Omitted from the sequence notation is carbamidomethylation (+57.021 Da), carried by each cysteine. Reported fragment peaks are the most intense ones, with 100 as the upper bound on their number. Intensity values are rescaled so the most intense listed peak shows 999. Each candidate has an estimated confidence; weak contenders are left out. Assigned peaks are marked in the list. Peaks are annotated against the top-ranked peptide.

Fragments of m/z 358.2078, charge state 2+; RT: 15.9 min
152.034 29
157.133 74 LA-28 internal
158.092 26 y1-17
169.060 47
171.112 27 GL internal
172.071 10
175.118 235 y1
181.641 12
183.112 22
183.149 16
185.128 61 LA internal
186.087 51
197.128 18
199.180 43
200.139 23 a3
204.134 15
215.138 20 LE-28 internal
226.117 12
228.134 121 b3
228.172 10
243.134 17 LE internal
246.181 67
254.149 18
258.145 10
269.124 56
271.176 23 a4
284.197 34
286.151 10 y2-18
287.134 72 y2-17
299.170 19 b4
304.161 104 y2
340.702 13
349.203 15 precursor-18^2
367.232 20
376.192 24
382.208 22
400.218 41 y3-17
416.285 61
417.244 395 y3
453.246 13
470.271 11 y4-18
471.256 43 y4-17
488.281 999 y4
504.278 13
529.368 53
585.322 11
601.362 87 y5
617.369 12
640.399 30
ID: GGLALER 99%
Mods: none | Precursor error: -1.9 ppm | Explained intensity: 77% | Bonds covered: 5 of 6 | Precursor neutral mass: 714.401 Da

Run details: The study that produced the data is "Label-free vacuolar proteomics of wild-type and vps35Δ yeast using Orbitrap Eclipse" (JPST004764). Organism(s): Saccharomyces cerevisiae. Experimental condition: strain: BY4741; material: isolated vacuoles; genotype: vps35 deletion; time: stationary phase. Proteins were cut into peptides with trypsin. The instrument was Orbitrap Eclipse, and the fragmentation method was HCD.